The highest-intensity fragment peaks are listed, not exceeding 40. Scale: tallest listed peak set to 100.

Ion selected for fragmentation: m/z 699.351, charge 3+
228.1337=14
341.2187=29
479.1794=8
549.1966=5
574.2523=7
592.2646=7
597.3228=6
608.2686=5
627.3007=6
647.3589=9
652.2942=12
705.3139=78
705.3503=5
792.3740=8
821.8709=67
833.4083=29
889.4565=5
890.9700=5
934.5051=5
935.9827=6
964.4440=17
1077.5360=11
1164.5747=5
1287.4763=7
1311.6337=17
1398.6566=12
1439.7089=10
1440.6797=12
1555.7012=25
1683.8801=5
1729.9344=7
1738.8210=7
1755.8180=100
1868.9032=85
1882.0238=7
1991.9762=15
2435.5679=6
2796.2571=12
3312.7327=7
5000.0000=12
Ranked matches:
#1 NLLLSDEFSIMKPWC[Carbamidomethyl]SR - near certain
Mods: carbamidomethylation on C15 | Formula: C93H146N24O27S2 | Matched intensity: 72% | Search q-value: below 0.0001 | Order taken from the database: N1-L2, P13-R17
Peak annotations:
228.1337=14 (b2+)
341.2187=29 (b3+)
479.1794=8 (internal-SDEF)
549.1966=5 (n/a)
574.2523=7 (n/a)
592.2646=7 (n/a)
597.3228=6 (n/a)
608.2686=5 (n/a)
627.3007=6 (n/a)
647.3589=9 (n/a)
652.2942=12 (n/a)
705.3139=78 (y5+)
705.3503=5 (n/a)
792.3740=8 (n/a)
821.8709=67 (y13++)
833.4083=29 (y6+)
889.4565=5 (n/a)
890.9700=5 (n/a)
934.5051=5 (n/a)
935.9827=6 (n/a)
964.4440=17 (y7+)
1077.5360=11 (y8+)
1164.5747=5 (y9+)
1287.4763=7 (n/a)
1311.6337=17 (y10+)
1398.6566=12 (n/a)
1439.7089=10 (n/a)
1440.6797=12 (y11+)
1555.7012=25 (y12+)
1683.8801=5 (n/a)
1729.9344=7 (n/a)
1738.8210=7 (n/a)
1755.8180=100 (y14+)
1868.9032=85 (y15+)
1882.0238=7 (n/a)
1991.9762=15 (n/a)
2435.5679=6 (n/a)
2796.2571=12 (n/a)
3312.7327=7 (n/a)
5000.0000=12 (n/a)

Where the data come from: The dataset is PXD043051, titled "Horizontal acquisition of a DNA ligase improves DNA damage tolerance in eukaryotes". The material is from Adineta vaga. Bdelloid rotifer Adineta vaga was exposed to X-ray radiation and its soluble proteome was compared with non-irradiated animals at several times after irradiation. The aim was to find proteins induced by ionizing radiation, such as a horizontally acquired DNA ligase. Sample conditions: material: whole animal soluble protein extract. The protease used was trypsin. Which instrument? timsTOF Pro.